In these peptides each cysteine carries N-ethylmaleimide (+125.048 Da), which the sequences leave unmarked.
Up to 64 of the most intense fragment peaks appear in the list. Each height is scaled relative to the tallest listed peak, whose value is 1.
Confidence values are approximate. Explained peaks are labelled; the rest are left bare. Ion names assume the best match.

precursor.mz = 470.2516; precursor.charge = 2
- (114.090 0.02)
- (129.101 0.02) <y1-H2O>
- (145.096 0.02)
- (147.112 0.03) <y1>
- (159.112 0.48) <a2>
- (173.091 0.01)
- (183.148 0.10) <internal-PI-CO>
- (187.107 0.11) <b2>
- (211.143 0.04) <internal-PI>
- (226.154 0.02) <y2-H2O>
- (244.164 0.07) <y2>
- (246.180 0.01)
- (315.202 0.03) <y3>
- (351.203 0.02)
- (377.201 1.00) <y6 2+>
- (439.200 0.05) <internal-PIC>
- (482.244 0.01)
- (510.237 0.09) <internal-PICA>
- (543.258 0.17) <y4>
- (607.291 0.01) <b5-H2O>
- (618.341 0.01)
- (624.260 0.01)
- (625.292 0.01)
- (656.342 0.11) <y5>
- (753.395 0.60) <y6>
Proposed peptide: SVPICAPK
Estimated probability: 99%
Formula: C42H70N10O12S
Theoretical neutral mass: 938.4895 Da
Share of listed intensity explained: 96%
Bonds covered: 6 of 7
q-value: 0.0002
Precursor neutral mass: 938.489 Da
Residues the ladder does not order: S1-V2

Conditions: The study's record names Yarrowia lipolytica and Rhodotorula toruloides. The sample: strain: IFO0880; material: cells; method: label-free data-dependent acquisition, Orbitrap Fusion Lumos. The digesting enzyme was trypsin. Acquired with HCD fragmentation.